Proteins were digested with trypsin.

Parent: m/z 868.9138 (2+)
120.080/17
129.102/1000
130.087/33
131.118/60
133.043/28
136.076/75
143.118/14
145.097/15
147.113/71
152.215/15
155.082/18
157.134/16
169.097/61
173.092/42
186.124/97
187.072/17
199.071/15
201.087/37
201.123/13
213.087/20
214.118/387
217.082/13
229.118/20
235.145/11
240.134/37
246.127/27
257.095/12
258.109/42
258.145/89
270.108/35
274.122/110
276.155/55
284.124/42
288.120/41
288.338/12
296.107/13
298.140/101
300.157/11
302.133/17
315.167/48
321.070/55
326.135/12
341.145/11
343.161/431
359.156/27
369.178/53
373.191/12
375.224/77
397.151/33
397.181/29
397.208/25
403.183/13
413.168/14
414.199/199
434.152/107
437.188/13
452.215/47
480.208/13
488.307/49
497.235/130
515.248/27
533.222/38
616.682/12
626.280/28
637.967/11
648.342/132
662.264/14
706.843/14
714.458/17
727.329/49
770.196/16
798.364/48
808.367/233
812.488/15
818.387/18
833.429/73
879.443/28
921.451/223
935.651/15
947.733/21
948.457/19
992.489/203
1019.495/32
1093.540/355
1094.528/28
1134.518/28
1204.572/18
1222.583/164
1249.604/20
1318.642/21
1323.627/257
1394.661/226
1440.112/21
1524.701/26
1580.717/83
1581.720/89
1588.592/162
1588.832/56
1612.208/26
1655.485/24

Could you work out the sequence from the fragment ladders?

The uncharged mass of the precursor at m/z 868.9138 (2+) is 1735.813 Da.

Stepping through the y ions from the C-terminus, beginning from water plus a proton (19.018):
y1 147.113: +128.095 = K
y2 276.155: +129.042 = E
y3 375.224: +99.069 = V
y4 488.307: +113.083 = L/I
y5 648.342: +160.035 = C(+57.02)
y6 808.367: +160.025 = C(+57.02)
y7 921.451: +113.084 = L/I
y8 992.489: +71.038 = A
y9 1093.540: +101.051 = T
y10 1222.583: +129.043 = E
y11 1323.627: +101.044 = T
y12 1394.661: +71.034 = A
y14 1580.717: +186.056 = a gap that may be A + D, or E + G (this step gives no order)
Taking the last y ion from MH+ leaves 156.10 = V with the terminal +57.02

b ions in order from the N-terminus, measured from a proton (1.007):
b2 214.118: +213.111 = a gap that may be G + R, or N + V (this step gives no order)
b3 343.161: +129.043 = E
b4 414.199: +71.038 = A
b5 515.248: +101.049 = T

b 214.118 plus y 1580.717 differs from the neutral mass plus two protons by 57.01 = G

[Carbamidomethyl]-VGEATETALC[Carbamidomethyl]C[Carbamidomethyl]LVEK, calculated mass 1735.812 Da, is the peptide that was matched. The masses do not tell L from I, so that choice is not read from the ladders.

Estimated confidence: 0.85
Annotated peaks: y1 (147.11), y2 (276.16), y3 (375.22), y4 (488.31), y5 (648.34), y6 (808.37), y7 (921.45), y8 (992.49), y9 (1093.54), y10 (1222.58), y11 (1323.63), y12 (1394.66), y14 (1580.72), b2 (214.12), b3 (343.16), b4 (414.20), b5 (515.25), y1-NH3 (130.09), y2-H2O (258.15), y10-H2O (1204.57), b5-H2O (497.24), b6-H2O (626.28), b7-H2O (727.33), b8-H2O (798.36), a1 (129.10), a2 (186.12), a3 (315.17), int. AT-CO (145.10), int. AT-H2O (155.08), int. AT (173.09), int. GE (187.07), int. EA (201.09), int. VE-CO (201.12), int. VE (229.12), int. LC[Carbamidomethyl]-CO (246.13), int. GEA (258.11), int. LC[Carbamidomethyl] (274.12), int. EAT-H2O (284.12), int. EAT (302.13), int. C[Carbamidomethyl]C[Carbamidomethyl] (321.07), int. GEAT (359.16), int. C[Carbamidomethyl]LV (373.19), int. ATET (403.18), int. LC[Carbamidomethyl]C[Carbamidomethyl] (434.15), int. C[Carbamidomethyl]C[Carbamidomethyl]LV (533.22), C(cam) immonium (133.04), y14 iso1 (1581.72)